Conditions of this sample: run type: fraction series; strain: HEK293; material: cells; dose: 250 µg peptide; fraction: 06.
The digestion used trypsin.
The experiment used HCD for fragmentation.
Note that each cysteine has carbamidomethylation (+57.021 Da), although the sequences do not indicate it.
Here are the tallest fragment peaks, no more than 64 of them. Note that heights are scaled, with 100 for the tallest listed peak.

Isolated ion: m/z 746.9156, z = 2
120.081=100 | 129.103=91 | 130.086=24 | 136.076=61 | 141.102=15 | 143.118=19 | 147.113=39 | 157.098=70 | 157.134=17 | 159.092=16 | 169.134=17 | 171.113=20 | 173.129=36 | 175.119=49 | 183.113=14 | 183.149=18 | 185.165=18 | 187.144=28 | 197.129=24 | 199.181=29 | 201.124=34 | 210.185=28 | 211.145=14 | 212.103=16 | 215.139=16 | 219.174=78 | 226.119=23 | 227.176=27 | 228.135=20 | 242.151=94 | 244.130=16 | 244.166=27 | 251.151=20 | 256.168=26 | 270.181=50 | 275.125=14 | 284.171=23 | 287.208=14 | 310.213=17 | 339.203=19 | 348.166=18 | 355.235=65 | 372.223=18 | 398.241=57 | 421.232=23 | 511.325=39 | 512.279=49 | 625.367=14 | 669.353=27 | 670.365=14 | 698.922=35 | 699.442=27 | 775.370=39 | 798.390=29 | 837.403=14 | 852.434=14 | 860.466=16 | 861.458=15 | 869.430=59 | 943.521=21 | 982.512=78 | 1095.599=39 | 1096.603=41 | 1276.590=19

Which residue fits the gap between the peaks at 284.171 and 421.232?
Peak-to-peak difference 137.061; matches histidine (H), residue mass 137.059.

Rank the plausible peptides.
[+43.0058]-ILQLLAETFHHK (prob. 99%)

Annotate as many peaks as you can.
y1 (147.113) | y2 (284.171) | y3 (421.232) | y5 (669.353) | y6 (798.390) | y7 (869.430) | y8 (982.512) | y9 (1095.599) | b1 (157.098) | b2 (270.181) | b3 (398.241) | b4 (511.325) | y1-NH3 (130.086) | a1 (129.103) | internal-LQL (355.235) | imm. F (120.081) | y9 M+1 (1096.603)

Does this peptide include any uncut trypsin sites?
No missed sites.

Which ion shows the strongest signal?
Peak m/z 120.081 -> imm. F: the immonium ion of phenylalanine.